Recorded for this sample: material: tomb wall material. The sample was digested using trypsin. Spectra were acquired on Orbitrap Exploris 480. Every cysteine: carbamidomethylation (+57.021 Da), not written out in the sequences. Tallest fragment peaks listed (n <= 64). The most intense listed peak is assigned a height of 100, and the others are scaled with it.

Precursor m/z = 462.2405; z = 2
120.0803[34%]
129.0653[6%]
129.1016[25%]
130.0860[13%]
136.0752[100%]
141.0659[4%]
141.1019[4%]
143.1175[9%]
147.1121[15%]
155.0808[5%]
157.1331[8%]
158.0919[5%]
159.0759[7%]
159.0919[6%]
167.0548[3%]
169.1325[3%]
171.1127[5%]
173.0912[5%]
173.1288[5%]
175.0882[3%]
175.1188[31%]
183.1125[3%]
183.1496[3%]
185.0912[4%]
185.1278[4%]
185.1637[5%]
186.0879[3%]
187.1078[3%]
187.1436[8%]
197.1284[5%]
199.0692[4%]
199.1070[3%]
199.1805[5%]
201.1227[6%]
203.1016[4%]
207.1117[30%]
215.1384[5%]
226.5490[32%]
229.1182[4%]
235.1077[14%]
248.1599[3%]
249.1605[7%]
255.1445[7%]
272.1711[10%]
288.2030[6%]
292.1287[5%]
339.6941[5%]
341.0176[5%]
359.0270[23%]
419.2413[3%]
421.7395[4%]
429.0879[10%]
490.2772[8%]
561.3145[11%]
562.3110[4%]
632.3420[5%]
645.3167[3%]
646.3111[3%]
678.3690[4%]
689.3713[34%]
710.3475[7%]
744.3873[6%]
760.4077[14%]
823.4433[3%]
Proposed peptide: YAGAAAFPR (0.99)
Chemical formula: C43H62N12O11
Precursor error: +0.4 ppm
Share of listed intensity explained: 50%
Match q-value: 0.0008
Observed mass: 922.466 Da
Peak identities: 120.08 (immonium F); 129.07 (int(AG)); 136.08 (immonium Y); 158.09 (y1-17); 175.12 (y1); 207.11 (a2); 235.11 (b2); 255.14 (y2-17); 272.17 (y2); 292.13 (b3); 419.24 (y3); 490.28 (y4); 561.31 (y5); 689.37 (y7); 760.41 (y8)